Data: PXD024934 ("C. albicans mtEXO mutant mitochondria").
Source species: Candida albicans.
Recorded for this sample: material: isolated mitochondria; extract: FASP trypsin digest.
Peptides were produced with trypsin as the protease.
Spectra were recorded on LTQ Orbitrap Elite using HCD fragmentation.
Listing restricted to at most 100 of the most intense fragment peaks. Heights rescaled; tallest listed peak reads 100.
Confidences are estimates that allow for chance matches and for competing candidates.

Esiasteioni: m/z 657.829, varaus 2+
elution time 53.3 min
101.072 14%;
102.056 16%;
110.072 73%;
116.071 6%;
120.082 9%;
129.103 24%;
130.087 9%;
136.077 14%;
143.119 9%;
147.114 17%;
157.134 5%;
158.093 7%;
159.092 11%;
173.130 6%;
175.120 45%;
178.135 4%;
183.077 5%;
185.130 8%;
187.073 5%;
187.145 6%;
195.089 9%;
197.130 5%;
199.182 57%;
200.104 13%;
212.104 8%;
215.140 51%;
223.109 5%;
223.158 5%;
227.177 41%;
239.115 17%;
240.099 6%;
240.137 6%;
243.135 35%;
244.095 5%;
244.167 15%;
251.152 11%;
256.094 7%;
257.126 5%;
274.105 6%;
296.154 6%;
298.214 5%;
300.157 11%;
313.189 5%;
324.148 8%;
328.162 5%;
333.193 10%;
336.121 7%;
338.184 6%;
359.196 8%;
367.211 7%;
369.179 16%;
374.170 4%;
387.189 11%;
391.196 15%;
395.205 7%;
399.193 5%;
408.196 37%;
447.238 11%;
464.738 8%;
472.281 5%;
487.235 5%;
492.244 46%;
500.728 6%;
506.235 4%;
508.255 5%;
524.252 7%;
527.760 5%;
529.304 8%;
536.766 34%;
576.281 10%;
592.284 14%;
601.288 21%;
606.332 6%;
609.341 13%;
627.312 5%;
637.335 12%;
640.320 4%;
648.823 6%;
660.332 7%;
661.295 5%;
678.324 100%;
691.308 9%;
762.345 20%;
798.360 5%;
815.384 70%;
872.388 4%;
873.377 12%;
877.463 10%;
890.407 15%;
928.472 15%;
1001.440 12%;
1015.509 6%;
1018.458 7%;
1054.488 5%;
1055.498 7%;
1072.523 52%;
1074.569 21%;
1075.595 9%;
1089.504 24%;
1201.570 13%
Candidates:
#1 LEGSLHWTSER, high
Monoisotopic mass: 1313.6364 Da
Bonds covered: 9 of 10
Source protein: Succinate dehydrogenase [ubiquinone] cytochrome b small subunit (CAALFM_C103940WA, A0A1D8PD61)
Protein positions: 64-74
Residues the ladder does not order: S9-E10
Annotation: imm(E) 102.056, imm(H) 110.072, y1-NH3 158.093, imm(W) 159.092, y1 175.120, int(EG) 187.073, a2 215.140, int(LH-CO) 223.158, b2 243.135, int(LH) 251.152, int(EGS-H2O) 256.094, int(EGS) 274.105, int(HW-CO) 296.154, b3 300.157, int(HW) 324.148, int(SLH) 338.184, a4 359.196, b4-H2O 369.179, y3-NH3 374.170, b4 387.189, y3 391.196, int(GSLH) 395.205, y6-H2O 2+ 399.193, y6 2+ 408.196, y7 2+ 464.738, y4 492.244, y8 2+ 508.255, y9-H2O 2+ 527.760, y9 2+ 536.766, y10-H2O 2+ 592.284, y10 2+ 601.288, a6 609.341, b6 637.335, p-H2O 2+ 648.823, y5-NH3 661.295, y5 678.324, y6-NH3 798.360, y6 815.384, y7 928.472, y8 1015.509, y9-NH3 1055.498, y9 1072.523, y10 1201.570